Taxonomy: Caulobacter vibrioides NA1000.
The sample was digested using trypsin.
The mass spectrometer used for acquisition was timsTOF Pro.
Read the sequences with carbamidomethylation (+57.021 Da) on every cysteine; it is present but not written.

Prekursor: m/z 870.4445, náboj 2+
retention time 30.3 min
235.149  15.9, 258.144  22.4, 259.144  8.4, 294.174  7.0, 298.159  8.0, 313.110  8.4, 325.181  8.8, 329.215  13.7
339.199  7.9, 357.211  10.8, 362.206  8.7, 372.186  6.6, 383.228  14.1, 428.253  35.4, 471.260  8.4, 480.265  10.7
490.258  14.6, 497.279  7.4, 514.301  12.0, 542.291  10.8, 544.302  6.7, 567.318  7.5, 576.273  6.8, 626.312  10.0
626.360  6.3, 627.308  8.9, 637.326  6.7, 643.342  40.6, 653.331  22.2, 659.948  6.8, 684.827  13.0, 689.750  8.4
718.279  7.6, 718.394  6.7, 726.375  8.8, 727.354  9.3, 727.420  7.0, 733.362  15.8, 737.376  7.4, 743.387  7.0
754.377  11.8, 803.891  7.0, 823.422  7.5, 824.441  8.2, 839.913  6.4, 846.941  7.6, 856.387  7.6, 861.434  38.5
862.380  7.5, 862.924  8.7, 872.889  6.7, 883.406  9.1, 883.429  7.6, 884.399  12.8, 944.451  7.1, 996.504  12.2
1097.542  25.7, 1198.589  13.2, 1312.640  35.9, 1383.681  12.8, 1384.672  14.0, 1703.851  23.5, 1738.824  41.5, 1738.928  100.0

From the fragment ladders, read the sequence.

The precursor, m/z 870.4445 with charge state 2+, has neutral mass 1738.874 Da.

Reading from the C-terminal end, the y series starts at water plus a proton (19.018):
y(n) 362.206: +343.188 = a stretch of undetermined residues
y(n) 490.258: +128.052 = Q
y(n) 653.331: +163.073 = Y
y(n) 754.377: +101.046 = T
y(n) 883.406: +129.029 = E
y(n) 996.504: +113.098 = L/I
y(n) 1097.542: +101.038 = T
y(n) 1198.589: +101.047 = T
y(n) 1312.640: +114.051 = N
y(n) 1383.681: +71.041 = A
The gap from the last y ion to the whole peptide (MH+) is 356.20, which corresponds to a stretch of undetermined residues

b series read N-terminus first; origin at a proton (1.007):
b(n) 258.144: +257.137 = a gap that may be E + K, or R + T (this step gives no order)
b(n) 357.211: +99.067 = V
b(n) 428.253: +71.042 = A
b(n) 542.291: +114.038 = N
b(n) 643.342: +101.051 = T

The steps fix [257.137 Da]VANTTLETYQ[343.188 Da], where a mass stands for residues that they leave open. Leu and Ile weigh the same, so both are written L.

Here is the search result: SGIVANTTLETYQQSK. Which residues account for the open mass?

The gap of 257.137 is SGI, calculated 257.138.
The gap of 343.188 is QSK, calculated 343.186.
Whole peptide: calculated 1738.874 Da, measured 1738.874.

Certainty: firm
Marked peaks:
- 643.34: b7+
- 861.43: precursor-H2O++
- 1312.64: y11+
- 428.25: b5+
- 1097.54: y9+
- 258.14: b3+
- 653.33: y5+
- 733.36: y13-NH3++
- 490.26: y4+
- 1384.67: y12+ isotope
- 1198.59: y10+
- 1383.68: y12+
- 996.50: y8+
- 514.30: a6+
- 754.38: y6+
- 357.21: b4+
- 542.29: b6+
- 626.31: b7-NH3+
- 727.35: b8-NH3+
- 883.41: y7+
- 726.38: b8-H2O+
- 362.21: y3+
- 339.20: b4-H2O+